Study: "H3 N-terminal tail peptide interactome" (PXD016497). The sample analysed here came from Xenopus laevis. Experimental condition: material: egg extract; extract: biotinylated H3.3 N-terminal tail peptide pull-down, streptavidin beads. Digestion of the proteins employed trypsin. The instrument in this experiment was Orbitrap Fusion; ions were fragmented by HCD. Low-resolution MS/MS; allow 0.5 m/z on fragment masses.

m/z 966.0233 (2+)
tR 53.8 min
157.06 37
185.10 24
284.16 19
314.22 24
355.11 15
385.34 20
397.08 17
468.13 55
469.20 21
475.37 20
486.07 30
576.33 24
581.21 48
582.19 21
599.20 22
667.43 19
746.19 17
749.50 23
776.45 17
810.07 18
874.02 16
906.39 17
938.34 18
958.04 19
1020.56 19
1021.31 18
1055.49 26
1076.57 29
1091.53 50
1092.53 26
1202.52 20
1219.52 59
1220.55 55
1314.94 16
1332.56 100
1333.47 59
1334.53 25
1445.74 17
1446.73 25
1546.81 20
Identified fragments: {"a2": 157.06, "b2": 185.10, "b3": 314.22, "b4": 385.34, "b5-H2O": 468.13, "b5-H2O iso1": 469.20, "y4": 475.37, "b5": 486.07, "y5": 576.33, "b6-H2O": 581.21, "b6-H2O iso1": 582.19, "b6": 599.20, "y7": 776.45, "y16^2+": 874.02, "y9": 1020.56, "y10": 1091.53, "y10 iso1": 1092.53, "y11-NH3": 1202.52, "y11": 1219.52, "y11 iso1": 1220.55, "y12": 1332.56, "y12 iso1": 1333.47, "y13": 1445.74, "y14": 1546.81}
Ranking:
1. AIEATILQADESLTAKEK, almost certain, 99%
Modified residues: none; Calculated monoisotopic mass: 1930.0259 Da; Precursor error: +3.2 ppm; Share of listed intensity explained: 72%; Cleavages seen: 11 of 17; Observed mass: 1930.032 Da; Stretches of unproven order: A1-I2, D10-E11, S12-L13, A15-K18